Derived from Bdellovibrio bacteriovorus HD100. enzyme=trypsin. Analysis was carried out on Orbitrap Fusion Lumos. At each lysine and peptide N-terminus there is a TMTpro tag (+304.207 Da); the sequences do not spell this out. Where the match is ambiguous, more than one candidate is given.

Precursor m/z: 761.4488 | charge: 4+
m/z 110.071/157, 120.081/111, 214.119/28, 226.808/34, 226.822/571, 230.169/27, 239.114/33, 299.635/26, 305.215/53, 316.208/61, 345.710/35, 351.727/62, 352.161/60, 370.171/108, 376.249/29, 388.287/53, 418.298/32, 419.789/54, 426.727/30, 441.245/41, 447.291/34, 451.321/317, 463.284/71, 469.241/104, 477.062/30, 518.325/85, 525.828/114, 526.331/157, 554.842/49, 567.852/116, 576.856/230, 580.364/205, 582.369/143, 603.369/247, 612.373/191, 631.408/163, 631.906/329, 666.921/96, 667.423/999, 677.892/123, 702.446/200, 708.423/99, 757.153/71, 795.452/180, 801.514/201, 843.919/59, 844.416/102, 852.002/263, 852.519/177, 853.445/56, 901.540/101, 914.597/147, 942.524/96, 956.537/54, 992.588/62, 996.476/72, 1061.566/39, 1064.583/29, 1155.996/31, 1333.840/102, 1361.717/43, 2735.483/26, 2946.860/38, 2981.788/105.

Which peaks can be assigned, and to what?
* 451.321 = y1
* 580.364 = y2
* 708.423 = y3
* 795.452 = y4
* 942.524 = y5
* 419.789 = b2^2+
* 525.828 = b4^2+
* 582.369 = b5^2+
* 631.906 = b6^2+
* 1333.840 = b7
* 667.423 = b7^2+
* 852.002 = b11^2+
* 901.540 = b12^2+
* 345.710 = y3-H2O^2+
* 992.588 = b14-H2O^2+
* 214.119 = int. NV
* 370.171 = int. PGTN
* 469.241 = int. PGTNV
* 120.081 = imm. F
* 305.215 = whole tag

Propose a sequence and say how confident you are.
TKPDIVAPGTNVLSVFSQEK
Confidence: confident
Competing matches: n/a